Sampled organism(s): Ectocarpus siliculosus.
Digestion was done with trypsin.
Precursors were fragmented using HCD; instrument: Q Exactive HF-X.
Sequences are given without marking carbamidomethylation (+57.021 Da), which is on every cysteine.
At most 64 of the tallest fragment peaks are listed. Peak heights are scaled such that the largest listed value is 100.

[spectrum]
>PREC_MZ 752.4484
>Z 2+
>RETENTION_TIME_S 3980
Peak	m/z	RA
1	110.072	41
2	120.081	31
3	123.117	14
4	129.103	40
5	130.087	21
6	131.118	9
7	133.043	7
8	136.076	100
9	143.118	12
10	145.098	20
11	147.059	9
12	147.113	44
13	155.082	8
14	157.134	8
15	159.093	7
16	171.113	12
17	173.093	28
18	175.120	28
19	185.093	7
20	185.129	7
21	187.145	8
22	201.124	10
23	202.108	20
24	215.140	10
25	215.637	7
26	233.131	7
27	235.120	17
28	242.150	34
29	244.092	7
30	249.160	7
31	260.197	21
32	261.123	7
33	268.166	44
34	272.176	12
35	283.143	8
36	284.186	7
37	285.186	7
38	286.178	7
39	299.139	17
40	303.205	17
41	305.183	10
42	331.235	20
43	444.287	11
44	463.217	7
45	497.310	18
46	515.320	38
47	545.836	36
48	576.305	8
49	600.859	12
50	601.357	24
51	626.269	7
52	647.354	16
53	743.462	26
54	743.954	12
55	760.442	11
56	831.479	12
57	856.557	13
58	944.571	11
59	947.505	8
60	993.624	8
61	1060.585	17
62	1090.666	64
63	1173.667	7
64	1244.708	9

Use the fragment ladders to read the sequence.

Precursor m/z 752.4484 at 2+ works out to 1502.882 Da neutral mass.

y series from the C-terminal end, starting value H2O + H+ (19.018):
y1 147.113: +128.095 = K
y2 260.197: +113.084 = L/I
y3 331.235: +71.038 = A
y? 743.462: +412.227 = residues not identified by this step
y? 856.557: +113.095 = L/I
y? 993.624: +137.067 = H
y? 1090.666: +97.042 = P
The last y ion falls 413.22 short of MH+, which corresponds to residues not identified by this step

b fragments, read from the N-terminus, starting with one proton (1.007):
b2 173.093: +172.086 = a gap consistent with A + T
b3 286.178: +113.085 = L/I
b? 947.505: +661.327 = residues not identified by this step
b? 1060.585: +113.080 = L/I
b? 1173.667: +113.082 = L/I
b? 1244.708: +71.041 = A
Subtract the last b ion from the whole peptide (MH+, less water): 241.17 = a gap consistent with K + L/I

The complement of y 1090.666 lies 128.05 from b 286.178: Q
The complement of y 743.462 lies 186.07 from b 947.505: a gap consistent with W, or A + D, or E + G

These singly charged ions give only part of the sequence: [172.086 Da]LQPHL[186.07 Da]LLALK. I and L are not distinguished.

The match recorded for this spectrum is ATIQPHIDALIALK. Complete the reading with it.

AT weighs 172.085, for the gap of 172.086.
DA weighs 186.064, for the gap of 186.07.
Its calculated mass is 1502.882 Da, and the precursor gives 1502.882.

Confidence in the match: confident, 99%
Peak assignments:
1090.67 → y10
147.11 → y1
268.17 → b3-H2O
110.07 → immonium H
129.10 → y1-H2O
545.84 → y10++
242.15 → internal-IQ
173.09 → b2
743.46 → y7
601.36 → y11-NH3++
260.20 → y2
130.09 → y1-NH3
145.10 → a2
331.24 → y3
497.31 → y9++
1060.59 → b10
235.12 → internal-PH
647.35 → internal-PHIDAL
856.56 → y8
600.86 → y11-H2O++
215.14 → internal-TI
1244.71 → b12
187.15 → internal-TI-CO
155.08 → b2-H2O
157.13 → internal-AL-CO
993.62 → y9
947.51 → b9
286.18 → b3
185.13 → internal-AL
1173.67 → b11